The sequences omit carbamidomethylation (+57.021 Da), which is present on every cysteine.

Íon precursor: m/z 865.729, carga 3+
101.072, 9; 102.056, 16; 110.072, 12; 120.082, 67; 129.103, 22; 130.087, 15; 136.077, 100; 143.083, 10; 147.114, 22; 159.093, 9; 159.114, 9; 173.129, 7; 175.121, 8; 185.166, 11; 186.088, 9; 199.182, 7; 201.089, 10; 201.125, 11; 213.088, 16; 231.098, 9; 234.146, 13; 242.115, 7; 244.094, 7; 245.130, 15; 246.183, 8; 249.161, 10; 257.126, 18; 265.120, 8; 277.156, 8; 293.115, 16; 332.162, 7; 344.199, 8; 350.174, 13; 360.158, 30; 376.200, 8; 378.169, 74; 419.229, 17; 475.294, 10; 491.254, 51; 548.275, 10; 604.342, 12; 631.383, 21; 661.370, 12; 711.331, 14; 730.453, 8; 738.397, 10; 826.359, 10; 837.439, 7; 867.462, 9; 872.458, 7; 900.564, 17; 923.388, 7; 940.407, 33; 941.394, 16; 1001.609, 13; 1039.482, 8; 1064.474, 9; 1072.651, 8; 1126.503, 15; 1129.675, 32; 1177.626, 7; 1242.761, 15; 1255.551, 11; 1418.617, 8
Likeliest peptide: AANFTMDLAELYESVNDYENASK (high)
Explained intensity: 44% | Cleavages seen: 14 of 22 | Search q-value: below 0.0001 | From protein: Uncharacterized protein (CAALFM_CR01350CA, Q5A9E7) | Taxon: Candida albicans | Order taken from the database: F4-E10, N20-A21
Fragment ions: 147.114 (y1+), 234.146 (y2+), 419.229 (y4+), 548.275 (y5+), 711.331 (y6+), 826.359 (y7+), 940.407 (y8+), 1039.482 (y9+), 1126.503 (y10+), 1255.551 (y11+), 1418.617 (y12+), 143.083 (b2+), 257.126 (b3+), 1064.474 (b10+), 129.103 (y1-H2O+), 130.087 (y1-NH3+), 923.388 (y8-NH3+), 360.158 (internal MDL), 102.056 (imm E), 120.082 (imm F), 136.077 (imm Y)

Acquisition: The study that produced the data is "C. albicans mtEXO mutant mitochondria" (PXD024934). The sample was taken from Candida albicans. The sample: material: isolated mitochondria; extract: FASP trypsin digest. Peptides were generated by digestion with trypsin. Instrument: LTQ Orbitrap Elite; fragmentation: HCD.